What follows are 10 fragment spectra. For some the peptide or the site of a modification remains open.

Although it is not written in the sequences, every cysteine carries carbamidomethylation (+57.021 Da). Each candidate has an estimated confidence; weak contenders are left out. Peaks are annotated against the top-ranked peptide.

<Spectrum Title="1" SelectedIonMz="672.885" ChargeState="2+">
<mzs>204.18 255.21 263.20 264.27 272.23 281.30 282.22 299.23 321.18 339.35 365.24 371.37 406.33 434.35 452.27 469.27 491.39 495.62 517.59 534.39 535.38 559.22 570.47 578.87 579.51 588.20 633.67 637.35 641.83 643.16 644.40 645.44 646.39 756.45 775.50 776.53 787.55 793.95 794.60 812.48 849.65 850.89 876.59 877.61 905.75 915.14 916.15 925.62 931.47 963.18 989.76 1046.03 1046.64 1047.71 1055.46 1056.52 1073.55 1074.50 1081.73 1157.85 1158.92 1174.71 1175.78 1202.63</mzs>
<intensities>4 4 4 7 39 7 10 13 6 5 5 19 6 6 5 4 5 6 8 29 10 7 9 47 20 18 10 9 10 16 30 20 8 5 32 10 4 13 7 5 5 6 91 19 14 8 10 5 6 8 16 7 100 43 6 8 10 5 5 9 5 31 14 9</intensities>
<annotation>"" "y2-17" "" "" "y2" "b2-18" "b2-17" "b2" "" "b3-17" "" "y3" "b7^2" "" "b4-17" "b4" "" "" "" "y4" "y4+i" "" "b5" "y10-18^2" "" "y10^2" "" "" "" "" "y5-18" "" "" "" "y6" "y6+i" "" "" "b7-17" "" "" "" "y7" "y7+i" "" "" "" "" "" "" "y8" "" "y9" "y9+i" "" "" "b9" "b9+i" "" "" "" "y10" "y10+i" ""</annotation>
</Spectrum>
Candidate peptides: {"(ac)-KQGITIQYVPR": "90%"}

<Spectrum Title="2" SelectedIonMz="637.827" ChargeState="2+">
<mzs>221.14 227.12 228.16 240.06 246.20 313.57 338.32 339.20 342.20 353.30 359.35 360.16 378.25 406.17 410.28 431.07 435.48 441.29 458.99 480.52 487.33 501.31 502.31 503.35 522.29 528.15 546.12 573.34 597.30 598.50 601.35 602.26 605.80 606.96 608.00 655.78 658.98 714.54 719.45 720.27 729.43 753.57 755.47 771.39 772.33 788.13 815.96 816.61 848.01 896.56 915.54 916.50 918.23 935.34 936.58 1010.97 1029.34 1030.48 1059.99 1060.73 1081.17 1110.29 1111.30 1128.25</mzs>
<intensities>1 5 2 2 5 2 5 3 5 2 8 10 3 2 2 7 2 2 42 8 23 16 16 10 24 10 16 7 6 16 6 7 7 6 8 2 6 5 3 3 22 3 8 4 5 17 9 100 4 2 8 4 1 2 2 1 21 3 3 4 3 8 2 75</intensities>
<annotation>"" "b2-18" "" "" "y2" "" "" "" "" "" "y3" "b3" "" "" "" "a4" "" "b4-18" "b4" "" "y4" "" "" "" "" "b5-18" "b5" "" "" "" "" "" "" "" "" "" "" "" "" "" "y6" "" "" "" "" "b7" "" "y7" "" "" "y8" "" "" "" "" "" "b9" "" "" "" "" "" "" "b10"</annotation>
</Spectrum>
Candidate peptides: {"(fo)-DTDVSIEQIVK": "90%"}

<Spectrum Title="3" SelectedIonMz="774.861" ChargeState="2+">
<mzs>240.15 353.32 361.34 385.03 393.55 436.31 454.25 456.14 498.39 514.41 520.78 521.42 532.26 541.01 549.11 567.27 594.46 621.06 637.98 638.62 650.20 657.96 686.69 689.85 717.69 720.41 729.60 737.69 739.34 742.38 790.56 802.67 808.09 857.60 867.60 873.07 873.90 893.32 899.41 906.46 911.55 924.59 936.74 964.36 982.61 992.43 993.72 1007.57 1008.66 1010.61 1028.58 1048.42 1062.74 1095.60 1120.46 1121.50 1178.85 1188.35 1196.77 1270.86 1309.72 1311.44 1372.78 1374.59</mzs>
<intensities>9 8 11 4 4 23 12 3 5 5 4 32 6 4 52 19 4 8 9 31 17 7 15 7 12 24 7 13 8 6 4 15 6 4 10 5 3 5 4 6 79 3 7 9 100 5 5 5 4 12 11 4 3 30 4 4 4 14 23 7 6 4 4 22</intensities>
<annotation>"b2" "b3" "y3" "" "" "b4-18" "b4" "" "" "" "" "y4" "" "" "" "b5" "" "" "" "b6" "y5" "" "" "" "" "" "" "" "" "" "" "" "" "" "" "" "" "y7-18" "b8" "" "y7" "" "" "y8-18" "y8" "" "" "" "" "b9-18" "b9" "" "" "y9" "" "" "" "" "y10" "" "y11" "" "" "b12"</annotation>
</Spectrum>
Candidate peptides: {"(+26)-VNITLACTECGER": "90%"}

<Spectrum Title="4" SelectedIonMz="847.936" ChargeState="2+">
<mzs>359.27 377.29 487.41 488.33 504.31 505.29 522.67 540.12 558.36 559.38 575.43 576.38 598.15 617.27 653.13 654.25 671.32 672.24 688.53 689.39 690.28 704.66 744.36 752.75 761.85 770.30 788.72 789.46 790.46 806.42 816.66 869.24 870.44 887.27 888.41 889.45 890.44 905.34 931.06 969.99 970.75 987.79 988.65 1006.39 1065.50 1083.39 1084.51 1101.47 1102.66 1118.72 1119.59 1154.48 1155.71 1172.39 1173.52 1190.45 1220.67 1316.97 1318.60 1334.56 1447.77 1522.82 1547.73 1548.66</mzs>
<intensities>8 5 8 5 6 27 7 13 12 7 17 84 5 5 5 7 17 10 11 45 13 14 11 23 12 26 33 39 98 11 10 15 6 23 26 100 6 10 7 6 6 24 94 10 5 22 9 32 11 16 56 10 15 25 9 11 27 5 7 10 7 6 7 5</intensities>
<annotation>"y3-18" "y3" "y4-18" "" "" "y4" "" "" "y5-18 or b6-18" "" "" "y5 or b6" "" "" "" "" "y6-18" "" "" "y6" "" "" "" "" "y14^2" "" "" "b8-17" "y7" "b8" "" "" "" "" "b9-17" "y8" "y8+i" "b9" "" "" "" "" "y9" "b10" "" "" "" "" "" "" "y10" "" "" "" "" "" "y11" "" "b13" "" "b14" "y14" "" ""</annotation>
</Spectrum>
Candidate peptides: {"TASTNTMVVTIAQQ(deam)TK": "95%"}

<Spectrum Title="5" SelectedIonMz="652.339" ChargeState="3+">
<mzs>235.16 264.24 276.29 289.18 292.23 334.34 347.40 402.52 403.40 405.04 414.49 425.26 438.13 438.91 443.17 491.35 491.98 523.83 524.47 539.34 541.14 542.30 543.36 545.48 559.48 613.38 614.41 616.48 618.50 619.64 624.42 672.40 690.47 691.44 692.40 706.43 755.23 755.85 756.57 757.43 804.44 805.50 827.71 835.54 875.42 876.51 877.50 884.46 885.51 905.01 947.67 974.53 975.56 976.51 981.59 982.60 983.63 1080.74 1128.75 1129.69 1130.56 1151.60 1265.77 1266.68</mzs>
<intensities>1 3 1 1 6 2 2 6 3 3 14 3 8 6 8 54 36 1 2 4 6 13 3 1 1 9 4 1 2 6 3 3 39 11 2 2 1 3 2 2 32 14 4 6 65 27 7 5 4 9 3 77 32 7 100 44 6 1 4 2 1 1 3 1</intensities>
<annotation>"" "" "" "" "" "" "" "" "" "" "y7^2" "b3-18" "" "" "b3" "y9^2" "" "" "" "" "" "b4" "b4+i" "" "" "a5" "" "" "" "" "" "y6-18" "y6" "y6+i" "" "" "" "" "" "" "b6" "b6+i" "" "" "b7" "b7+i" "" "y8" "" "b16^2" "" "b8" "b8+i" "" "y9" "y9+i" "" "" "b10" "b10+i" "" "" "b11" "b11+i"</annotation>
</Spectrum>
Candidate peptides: {"(ac)-REDVVYAVPGHPFVAEK": "80%"}

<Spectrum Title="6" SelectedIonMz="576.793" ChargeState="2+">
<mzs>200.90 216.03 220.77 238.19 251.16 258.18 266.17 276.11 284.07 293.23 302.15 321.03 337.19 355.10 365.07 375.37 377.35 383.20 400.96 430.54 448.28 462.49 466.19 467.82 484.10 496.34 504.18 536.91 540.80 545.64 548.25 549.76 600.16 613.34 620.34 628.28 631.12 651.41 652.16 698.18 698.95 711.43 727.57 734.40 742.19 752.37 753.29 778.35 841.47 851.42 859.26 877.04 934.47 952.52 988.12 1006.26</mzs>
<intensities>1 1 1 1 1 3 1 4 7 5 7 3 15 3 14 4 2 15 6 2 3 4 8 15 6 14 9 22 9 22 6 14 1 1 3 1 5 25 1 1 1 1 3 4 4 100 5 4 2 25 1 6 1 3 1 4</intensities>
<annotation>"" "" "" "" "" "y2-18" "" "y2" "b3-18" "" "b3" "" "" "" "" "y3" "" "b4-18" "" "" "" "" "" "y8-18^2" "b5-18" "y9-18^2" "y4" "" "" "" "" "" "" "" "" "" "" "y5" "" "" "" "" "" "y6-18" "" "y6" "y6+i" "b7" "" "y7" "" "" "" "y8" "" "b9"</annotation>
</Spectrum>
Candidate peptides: {"(ac)-TGTVTFEVEK": "85%"}

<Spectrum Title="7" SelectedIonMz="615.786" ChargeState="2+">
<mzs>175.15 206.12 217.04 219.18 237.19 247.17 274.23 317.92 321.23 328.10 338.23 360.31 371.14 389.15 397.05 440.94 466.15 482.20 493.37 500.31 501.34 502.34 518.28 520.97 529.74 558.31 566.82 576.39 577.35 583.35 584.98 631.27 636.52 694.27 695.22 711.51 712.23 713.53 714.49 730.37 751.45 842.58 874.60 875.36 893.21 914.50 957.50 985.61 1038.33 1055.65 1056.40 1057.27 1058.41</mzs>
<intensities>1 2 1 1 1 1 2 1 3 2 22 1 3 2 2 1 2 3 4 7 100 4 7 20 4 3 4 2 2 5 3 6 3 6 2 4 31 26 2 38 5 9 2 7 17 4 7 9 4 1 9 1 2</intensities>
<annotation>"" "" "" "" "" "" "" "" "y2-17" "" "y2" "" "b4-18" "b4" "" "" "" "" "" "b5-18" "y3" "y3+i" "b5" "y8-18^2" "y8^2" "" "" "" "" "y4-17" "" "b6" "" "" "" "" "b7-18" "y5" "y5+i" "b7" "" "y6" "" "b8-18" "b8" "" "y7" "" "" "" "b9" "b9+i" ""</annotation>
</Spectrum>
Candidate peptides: {"GN(deam)TDELVYYR": "98%"}

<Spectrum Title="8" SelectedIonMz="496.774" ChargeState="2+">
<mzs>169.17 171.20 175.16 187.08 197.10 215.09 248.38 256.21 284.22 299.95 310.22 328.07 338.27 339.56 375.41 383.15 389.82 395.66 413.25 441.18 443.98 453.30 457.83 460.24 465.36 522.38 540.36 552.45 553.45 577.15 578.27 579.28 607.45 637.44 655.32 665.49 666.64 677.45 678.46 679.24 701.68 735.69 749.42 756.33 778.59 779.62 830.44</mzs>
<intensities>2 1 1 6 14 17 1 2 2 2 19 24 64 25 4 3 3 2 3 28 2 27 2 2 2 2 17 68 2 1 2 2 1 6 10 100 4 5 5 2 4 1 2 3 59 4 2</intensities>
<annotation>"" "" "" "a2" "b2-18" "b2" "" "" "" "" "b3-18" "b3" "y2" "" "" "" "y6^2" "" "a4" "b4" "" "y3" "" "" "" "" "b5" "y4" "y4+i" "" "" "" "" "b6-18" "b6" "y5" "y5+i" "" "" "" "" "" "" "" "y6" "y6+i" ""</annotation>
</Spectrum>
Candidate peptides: {"(+26)-STIIVDYR": "85%"}

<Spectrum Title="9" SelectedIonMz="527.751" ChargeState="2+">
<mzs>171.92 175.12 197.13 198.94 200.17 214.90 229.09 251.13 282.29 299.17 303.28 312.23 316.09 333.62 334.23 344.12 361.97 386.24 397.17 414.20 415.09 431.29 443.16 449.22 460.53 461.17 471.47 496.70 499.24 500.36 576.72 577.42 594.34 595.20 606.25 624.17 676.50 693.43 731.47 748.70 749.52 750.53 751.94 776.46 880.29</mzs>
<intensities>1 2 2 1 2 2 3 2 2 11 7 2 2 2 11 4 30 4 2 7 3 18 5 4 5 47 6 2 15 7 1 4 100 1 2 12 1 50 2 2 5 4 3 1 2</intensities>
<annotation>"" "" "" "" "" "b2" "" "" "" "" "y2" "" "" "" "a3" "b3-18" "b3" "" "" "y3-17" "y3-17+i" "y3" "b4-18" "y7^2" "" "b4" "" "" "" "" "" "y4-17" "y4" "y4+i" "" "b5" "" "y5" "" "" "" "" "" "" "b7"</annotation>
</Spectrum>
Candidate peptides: {"(ac)-DGFVYQQR": "85%"}

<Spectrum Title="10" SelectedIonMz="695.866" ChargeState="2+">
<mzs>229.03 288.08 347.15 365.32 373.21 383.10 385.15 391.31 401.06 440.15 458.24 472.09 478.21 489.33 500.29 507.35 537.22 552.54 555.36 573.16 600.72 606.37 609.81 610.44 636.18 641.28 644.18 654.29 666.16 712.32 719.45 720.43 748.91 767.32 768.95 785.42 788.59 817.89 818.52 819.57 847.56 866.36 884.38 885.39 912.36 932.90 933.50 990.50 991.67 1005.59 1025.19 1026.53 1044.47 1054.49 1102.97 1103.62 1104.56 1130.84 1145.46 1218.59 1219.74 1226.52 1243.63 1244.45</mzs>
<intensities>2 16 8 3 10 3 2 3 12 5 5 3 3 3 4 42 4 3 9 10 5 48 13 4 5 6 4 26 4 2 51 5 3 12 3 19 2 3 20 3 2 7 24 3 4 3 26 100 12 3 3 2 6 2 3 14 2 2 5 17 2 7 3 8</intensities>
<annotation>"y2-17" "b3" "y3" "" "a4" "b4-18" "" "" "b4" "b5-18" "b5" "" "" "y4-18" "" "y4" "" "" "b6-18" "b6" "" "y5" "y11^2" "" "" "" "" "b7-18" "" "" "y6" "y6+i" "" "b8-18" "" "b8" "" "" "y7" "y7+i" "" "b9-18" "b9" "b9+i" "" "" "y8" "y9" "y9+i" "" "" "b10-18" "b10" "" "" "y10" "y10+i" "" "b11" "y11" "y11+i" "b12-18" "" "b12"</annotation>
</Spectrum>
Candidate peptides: {"TAN(deam)IGDVIVCTVK": "99%"}

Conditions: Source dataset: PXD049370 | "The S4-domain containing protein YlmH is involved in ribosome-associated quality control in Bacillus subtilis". The sample originates from Bacillus subtilis subsp. subtilis str. 168. The enzyme used for digestion was trypsin. Instrument = Q Exactive Plus. Fragment tolerance: 0.5 m/z.